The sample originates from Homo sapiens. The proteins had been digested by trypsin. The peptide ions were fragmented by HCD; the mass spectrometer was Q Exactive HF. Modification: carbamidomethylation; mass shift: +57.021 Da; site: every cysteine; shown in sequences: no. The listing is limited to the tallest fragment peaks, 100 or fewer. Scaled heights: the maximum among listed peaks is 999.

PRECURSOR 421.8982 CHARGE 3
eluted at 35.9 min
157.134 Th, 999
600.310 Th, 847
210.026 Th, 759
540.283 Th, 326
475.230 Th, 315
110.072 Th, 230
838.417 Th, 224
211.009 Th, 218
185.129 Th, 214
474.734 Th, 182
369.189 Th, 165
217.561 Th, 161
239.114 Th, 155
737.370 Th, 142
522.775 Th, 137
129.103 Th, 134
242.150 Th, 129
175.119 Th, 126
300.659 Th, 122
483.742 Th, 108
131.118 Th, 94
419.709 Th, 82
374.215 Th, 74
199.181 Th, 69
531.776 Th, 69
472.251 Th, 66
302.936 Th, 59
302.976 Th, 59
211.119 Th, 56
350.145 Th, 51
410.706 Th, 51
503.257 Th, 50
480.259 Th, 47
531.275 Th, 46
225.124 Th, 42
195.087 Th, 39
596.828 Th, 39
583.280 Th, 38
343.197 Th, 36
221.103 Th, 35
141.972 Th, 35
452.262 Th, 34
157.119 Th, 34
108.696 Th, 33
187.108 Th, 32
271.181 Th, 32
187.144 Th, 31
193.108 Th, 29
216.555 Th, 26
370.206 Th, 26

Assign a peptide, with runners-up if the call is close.
ALLQTHPEAQR
Confidence: 0.99

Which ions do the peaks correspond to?
157.13 a2; 600.31 y5; 540.28 y9++; 475.23 y8-NH3++; 110.07 imm H; 838.42 y7; 185.13 b2; 474.73 y8-H2O++; 369.19 y6++; 239.11 int TH; 737.37 y6; 242.15 int LQ; 175.12 y1; 300.66 y5++; 483.74 y8++; 419.71 y7++; 374.22 y3; 531.78 y9-NH3++; 472.25 b9-H2O++; 211.12 int TH-CO; 410.71 y7-H2O++; 503.26 y4; 480.26 int LQTH; 531.28 y9-H2O++; 596.83 y10++; 583.28 y5-NH3; 343.20 int LQT; 221.10 int TH-H2O